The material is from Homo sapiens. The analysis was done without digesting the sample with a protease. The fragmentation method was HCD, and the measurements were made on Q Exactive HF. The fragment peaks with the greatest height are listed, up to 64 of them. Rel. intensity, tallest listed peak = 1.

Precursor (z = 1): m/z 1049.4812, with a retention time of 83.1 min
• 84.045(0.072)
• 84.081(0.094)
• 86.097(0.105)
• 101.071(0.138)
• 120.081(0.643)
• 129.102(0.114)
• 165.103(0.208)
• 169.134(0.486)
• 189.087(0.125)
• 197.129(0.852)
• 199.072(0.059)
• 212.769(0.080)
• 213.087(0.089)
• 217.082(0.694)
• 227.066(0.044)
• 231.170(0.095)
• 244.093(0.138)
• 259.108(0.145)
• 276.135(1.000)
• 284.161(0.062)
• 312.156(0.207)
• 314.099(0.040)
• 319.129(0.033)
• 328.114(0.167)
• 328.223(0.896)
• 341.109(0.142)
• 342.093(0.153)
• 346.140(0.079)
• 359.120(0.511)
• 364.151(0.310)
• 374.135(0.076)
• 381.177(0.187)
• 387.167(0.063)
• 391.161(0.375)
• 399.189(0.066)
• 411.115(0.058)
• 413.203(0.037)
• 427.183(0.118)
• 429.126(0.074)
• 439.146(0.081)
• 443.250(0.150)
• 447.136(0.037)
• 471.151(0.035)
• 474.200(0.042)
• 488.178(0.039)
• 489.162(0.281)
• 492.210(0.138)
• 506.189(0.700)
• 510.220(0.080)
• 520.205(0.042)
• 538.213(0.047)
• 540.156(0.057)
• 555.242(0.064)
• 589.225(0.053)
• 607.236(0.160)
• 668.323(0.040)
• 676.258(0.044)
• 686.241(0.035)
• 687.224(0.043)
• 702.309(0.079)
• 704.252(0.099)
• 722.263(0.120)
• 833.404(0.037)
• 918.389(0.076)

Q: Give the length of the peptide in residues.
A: It has 9 residues.

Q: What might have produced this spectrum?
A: SEFQDDPVL
Confidence in the match: high

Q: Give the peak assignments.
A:
- 231.17: y2
- 328.22: y3
- 443.25: y4
- 833.40: y7
- 217.08: b2
- 364.15: b3
- 492.21: b4
- 607.24: b5
- 722.26: b6
- 918.39: b8
- 668.32: y6-H2O
- 474.20: b4-H2O
- 589.23: b5-H2O
- 704.25: b6-H2O
- 189.09: a2
- 312.16: internal DPV
- 328.11: internal DDP
- 359.12: internal QDD
- 391.16: internal FQD
- 427.18: internal DDPV
- 506.19: internal FQDD
- 520.21: internal EFQD
- 84.05: Imm-E-H2O
- 86.10: Imm-L/I
- 101.07: Imm-Q
- 120.08: Imm-F